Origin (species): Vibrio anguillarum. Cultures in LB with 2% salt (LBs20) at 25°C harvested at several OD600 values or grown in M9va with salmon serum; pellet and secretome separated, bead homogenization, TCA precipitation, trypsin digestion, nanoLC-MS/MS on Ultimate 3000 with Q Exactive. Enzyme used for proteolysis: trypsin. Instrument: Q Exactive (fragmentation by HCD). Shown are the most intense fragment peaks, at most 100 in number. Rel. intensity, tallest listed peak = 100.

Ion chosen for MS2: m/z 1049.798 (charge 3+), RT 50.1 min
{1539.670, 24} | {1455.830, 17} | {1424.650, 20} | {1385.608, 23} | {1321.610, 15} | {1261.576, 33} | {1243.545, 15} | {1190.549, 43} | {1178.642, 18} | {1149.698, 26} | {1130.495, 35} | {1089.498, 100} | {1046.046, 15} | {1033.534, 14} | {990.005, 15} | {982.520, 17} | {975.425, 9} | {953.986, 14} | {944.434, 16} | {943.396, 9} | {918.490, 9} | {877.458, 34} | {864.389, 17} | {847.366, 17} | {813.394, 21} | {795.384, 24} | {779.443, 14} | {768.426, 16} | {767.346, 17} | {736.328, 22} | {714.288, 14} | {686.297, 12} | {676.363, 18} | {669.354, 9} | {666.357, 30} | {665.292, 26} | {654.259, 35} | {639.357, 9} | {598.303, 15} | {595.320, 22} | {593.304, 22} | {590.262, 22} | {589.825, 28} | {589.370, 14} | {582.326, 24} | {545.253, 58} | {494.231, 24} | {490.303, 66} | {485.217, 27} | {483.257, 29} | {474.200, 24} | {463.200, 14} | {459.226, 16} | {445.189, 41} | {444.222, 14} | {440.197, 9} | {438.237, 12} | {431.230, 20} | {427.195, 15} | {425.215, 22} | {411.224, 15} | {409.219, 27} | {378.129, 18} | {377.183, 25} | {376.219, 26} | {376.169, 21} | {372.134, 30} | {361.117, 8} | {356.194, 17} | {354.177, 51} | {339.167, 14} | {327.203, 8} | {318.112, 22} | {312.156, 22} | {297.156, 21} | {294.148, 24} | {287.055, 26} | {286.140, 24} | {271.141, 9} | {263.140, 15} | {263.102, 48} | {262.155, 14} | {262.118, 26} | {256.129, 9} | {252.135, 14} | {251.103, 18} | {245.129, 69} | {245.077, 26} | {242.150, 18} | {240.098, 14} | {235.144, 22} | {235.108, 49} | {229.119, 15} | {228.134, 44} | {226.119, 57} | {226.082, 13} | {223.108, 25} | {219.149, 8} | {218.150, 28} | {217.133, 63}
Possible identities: {"AGSPNC[Carbamidomethyl]LLMADMPFMSYATPQQAC[Carbamidomethyl]ESAAK": "90%"}
Calculated mass: 3146.3640 Da
Matched intensity: 31%
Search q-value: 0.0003
Precursor neutral mass: 3146.372 Da
Order taken from the database: A1-N5, C6-L8, A10-D11, M12-S16, P20-Q21, C24-E25, S26-A27, A28-K29
Peak annotations: y2 at 218.150 | int MAD at 318.112 | int PQQ at 354.177 | int AC[Carbamidomethyl]E at 361.117 | int PNC[Carbamidomethyl] at 372.134 | int MPF at 376.169 | y4 at 376.219 | int PQQA at 425.215 | b5 at 427.195 | int PFMS at 463.200 | int PNC[Carbamidomethyl]L at 485.217 | y10(2+) at 545.253 | int PNC[Carbamidomethyl]LL at 598.303 | y6 at 665.292 | int PQQAC[Carbamidomethyl]E at 714.288 | y7 at 736.328 | b8-H2O at 795.384 | b8 at 813.394 | y8-NH3 at 847.366 | y8 at 864.389 | b9 at 944.434 | y9-NH3 at 975.425 | y10 at 1089.498 | b11 at 1130.495 | y11 at 1190.549 | y12 at 1261.576 | y13 at 1424.650